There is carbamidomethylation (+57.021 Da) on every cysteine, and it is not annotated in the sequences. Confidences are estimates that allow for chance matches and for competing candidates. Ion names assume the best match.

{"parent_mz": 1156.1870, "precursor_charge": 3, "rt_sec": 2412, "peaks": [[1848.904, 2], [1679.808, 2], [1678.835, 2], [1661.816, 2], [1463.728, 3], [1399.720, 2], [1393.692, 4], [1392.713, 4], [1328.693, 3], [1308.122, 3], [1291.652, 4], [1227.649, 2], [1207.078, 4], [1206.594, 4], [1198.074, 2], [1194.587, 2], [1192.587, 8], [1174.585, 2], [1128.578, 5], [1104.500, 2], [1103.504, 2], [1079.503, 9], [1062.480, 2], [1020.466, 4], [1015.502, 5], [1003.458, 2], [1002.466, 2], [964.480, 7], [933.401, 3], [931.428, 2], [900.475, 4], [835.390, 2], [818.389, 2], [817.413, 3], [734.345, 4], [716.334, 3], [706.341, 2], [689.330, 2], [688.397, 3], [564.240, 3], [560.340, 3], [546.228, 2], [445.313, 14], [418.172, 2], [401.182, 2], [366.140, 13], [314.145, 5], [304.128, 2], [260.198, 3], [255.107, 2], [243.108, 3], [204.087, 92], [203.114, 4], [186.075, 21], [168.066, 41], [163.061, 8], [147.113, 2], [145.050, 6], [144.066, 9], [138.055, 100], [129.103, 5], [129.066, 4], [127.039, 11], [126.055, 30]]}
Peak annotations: 129.066 is b2; 129.103 is y1-18; 138.055 is oxonium HexNAc fragment; 144.066 is oxonium HexNAc fragment; 147.113 is y1; 168.066 is oxonium HexNAc-2H2O; 186.075 is oxonium HexNAc-H2O; 204.087 is oxonium HexNAc; 243.108 is int. GGQ; 260.198 is y2; 314.145 is b4; 366.140 is oxonium HexHexNAc; 401.182 is b5; 445.313 is y4; 546.228 is b6-18; 560.340 is y5; 564.240 is b6; 688.397 is y6; 716.334 is b8-18; 734.345 is b8; 835.390 is b9; 900.475 is y8-64; 931.428 is b10-18; 964.480 is y8; 1002.466 is b11-18; 1003.458 is b11-17; 1015.502 is y9-64; 1020.466 is b11; 1062.480 is y9-17; 1079.503 is y9; 1103.504 is b12-18; 1104.500 is b12-17; 1174.585 is y10-18; 1192.587 is y10; 1206.594 is Y0^2+; 1227.649 is y11-64; 1291.652 is y11; 1308.122 is Y1^2+; 1392.713 is y12; 1463.728 is y13; 1661.816 is y15-17; 1678.835 is y15; 1848.904 is y17
Peptide call: AGGQSYGLTN[Glycan:HexNAc2Hex4]ATVIDM[Oxidation]EQDGKIK [0.90]
Mods: an N-glycan of composition HexNAc2Hex4 on N10 and oxidation on M16 | Theoretical neutral mass: 3465.5339 Da | Cleavages seen: 17 of 22 | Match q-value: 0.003 | Source protein: Aspergillopepsin-2 (IFM60648_03537, A0ABQ1A2B5) | Location: 238-260 | Precursor neutral mass: 3465.539 Da

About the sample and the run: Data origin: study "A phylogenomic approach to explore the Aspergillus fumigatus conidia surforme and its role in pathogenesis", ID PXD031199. Sample conditions: material: conidial surface peptides (trypsin shaving); medium: potato dextrose agar. Cleaved with trypsin. Mass spectrometer: Q Exactive HF.